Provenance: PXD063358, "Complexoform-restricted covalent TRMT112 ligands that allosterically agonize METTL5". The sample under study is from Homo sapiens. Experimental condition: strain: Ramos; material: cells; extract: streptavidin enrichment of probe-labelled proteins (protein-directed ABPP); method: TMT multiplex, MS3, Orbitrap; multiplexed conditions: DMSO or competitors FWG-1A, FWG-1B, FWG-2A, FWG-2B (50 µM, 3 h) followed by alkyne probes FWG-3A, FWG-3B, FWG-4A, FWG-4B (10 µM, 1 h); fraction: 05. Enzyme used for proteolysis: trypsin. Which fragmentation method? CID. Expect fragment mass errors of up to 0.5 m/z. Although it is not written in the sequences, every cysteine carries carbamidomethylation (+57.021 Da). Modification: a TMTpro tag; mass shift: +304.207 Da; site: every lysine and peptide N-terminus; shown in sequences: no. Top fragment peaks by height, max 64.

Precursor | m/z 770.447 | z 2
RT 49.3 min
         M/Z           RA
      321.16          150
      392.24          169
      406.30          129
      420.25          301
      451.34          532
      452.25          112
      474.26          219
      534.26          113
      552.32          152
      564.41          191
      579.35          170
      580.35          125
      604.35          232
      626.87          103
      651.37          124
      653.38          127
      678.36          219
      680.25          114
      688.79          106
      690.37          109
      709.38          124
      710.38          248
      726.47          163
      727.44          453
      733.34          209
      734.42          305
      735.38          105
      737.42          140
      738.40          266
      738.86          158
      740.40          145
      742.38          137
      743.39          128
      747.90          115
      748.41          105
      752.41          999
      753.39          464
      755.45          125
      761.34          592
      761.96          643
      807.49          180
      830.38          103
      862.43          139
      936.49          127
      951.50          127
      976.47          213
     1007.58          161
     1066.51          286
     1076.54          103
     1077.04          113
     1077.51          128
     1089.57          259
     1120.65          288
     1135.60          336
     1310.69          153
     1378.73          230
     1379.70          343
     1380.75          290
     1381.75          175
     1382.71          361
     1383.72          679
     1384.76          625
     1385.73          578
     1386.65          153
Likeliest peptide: DLAEENLK
Confidence in the match: 0.99
Modifications: only the fixed ones
Calculated monoisotopic mass: 1538.8801 Da
Explained intensity: 26%
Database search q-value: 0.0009
Source protein: Inositol 1,4,5-triphosphate receptor associated 2 (IRAG2, Q12912)
Protein's organism: Homo sapiens
Order taken from the database: none
Annotation:
- 451.34: y1 +K
- 564.41: y2 +L
- 678.36: y3 +N
- 807.49: y4 +E
- 936.49: y5 +E
- 1007.58: y6 +A
- 1120.65: y7 +L
- 420.25: b1 +D
- 604.35: b3 +LA
- 733.34: b4 +E
- 862.43: b5 +E
- 976.47: b6 +N
- 1089.57: b7 +L
- 392.24: a1
- 761.34: precursor-18^2
- 452.25: y1 iso1